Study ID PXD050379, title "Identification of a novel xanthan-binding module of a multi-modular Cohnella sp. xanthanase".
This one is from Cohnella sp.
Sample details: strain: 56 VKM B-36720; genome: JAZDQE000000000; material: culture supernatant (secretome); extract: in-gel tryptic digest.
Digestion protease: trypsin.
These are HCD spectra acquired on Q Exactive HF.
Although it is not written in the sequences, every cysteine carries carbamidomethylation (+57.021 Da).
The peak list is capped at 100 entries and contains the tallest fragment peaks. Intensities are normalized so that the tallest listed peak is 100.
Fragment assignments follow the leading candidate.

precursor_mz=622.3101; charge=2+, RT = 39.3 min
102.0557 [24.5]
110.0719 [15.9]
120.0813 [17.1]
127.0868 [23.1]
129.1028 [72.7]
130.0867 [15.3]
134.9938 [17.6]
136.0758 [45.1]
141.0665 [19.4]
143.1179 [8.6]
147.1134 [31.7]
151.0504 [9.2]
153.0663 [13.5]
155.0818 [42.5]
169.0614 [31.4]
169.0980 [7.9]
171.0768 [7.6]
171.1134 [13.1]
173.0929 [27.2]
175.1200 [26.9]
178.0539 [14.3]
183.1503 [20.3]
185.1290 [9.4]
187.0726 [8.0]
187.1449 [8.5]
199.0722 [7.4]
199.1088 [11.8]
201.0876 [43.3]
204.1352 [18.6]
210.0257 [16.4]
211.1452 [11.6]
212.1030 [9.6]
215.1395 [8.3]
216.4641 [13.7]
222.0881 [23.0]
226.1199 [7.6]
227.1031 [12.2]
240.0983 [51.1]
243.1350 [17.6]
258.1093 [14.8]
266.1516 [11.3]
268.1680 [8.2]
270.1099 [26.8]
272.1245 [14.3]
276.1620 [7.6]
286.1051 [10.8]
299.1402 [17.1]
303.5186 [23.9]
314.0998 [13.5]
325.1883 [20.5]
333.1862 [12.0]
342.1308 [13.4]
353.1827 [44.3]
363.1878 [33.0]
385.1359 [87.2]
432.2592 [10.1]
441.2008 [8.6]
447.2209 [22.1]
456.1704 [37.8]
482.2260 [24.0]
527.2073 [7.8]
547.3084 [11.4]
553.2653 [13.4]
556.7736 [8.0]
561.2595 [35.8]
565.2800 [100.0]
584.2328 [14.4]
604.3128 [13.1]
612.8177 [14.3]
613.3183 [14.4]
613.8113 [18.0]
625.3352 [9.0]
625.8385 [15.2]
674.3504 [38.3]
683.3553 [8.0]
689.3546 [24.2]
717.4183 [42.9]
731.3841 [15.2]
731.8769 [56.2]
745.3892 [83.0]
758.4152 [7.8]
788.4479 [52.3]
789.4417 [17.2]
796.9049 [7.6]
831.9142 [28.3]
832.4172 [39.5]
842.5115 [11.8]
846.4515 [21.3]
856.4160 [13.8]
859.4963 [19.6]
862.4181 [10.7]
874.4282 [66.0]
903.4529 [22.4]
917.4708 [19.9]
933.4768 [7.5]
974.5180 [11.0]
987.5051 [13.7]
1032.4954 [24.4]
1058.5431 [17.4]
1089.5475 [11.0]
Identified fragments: y1 +K 147.1134; y3 +SE 363.1878; y5 +AI 547.3084; y7 +GL 717.4183; y8 +A 788.4479; y9 +A 859.4963; y10 +D 974.5180; y11 +D 1089.5475; b2 +(+26.02)-AG 155.0818; b3 +D 270.1099; b4 +D 385.1359; b5 +A 456.1704; b6 +A 527.2073; b7 +G 584.2328; y1-H2O 129.1028; y1-NH3 130.0867; y12-NH3²⁺ 565.2800; a2 127.0868; p-H2O²⁺ 613.3183; internal DAA 258.1093; immonium E 102.0557
Candidates, best first:
- (+26.02)-AGDDAAGLAISEK - 0.90
Intensity explained: 31% | Bonds covered: 9 of 12 | Source protein: Flagellin (KB449_35815, A0ABT6TU15) | Order not shown by the fragments: A1-G2, A9-I10, S11-E12